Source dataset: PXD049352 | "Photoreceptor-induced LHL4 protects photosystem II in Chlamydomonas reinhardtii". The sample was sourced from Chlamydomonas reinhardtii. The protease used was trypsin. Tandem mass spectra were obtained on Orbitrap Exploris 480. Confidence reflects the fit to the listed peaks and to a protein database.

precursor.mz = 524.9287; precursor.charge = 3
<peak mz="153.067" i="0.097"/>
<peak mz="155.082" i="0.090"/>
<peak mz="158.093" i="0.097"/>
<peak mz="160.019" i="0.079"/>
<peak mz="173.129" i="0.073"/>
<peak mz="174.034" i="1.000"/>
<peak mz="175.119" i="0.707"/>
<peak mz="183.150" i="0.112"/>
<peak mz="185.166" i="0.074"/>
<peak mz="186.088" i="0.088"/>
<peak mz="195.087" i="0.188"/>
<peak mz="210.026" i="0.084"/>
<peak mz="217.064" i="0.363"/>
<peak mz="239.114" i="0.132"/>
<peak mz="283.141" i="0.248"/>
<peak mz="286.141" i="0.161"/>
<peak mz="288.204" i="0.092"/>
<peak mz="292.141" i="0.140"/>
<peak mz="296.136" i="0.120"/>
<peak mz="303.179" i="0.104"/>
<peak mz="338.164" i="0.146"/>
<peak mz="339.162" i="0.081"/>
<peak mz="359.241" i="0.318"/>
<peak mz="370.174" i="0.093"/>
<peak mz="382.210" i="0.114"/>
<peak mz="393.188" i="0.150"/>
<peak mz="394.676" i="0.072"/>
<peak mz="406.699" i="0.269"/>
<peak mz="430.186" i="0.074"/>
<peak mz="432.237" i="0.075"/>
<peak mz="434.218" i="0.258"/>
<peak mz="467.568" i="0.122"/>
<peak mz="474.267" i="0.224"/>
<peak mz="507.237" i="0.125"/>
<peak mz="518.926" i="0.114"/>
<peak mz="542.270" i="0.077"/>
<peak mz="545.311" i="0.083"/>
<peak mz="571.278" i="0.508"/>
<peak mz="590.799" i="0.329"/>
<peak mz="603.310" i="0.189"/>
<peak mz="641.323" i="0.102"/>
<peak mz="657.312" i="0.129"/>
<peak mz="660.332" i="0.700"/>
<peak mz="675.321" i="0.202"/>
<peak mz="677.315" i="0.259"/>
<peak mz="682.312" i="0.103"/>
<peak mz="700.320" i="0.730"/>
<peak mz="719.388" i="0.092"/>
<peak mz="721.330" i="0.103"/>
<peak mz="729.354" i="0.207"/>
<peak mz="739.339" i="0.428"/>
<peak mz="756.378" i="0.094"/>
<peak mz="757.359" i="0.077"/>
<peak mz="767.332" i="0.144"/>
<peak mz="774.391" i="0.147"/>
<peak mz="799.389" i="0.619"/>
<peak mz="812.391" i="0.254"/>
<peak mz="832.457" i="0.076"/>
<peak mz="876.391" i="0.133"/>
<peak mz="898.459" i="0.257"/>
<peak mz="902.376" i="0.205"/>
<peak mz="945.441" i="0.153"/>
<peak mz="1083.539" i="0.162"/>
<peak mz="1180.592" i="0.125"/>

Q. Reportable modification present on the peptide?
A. The answer is no.

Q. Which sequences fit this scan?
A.
  PGHTPGQVVEHMQR	99%

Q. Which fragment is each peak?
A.
155.082	b(2)
158.093	y(1)-17
175.119	y(1)
186.088	internal-GQ
195.087	internal-GH
239.114	internal-HT
283.141	internal-PGQ
286.141	y(4)^2+
292.141	b(3)
296.136	internal-GHT
303.179	y(2)
338.164	b(7)^2+
382.210	internal-PGQV
393.188	b(4)
434.218	y(3)
518.926	precursor-18^3+
542.270	y(9)^2+
571.278	y(4)
590.799	y(10)^2+
641.323	y(11)^2+
657.312	b(7)-18
675.321	b(7)
682.312	y(5)-18
700.320	y(5)
729.354	y(13)-18^2+
756.378	b(8)-18
757.359	b(8)-17
774.391	b(8)
799.389	y(6)
898.459	y(7)
1083.539	y(9)
1180.592	y(10)

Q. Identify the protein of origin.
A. Peptidase M20 dimerisation domain-containing protein (CHLRE_12g508500v5, A8IKB4), residues 383 to 396.

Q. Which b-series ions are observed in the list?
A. b2, b3, b4, b7 and b8.

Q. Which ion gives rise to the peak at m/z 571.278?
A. That's y(4) at m/z 571.278, in other words the last 4 residues (HMQR), charge 1+.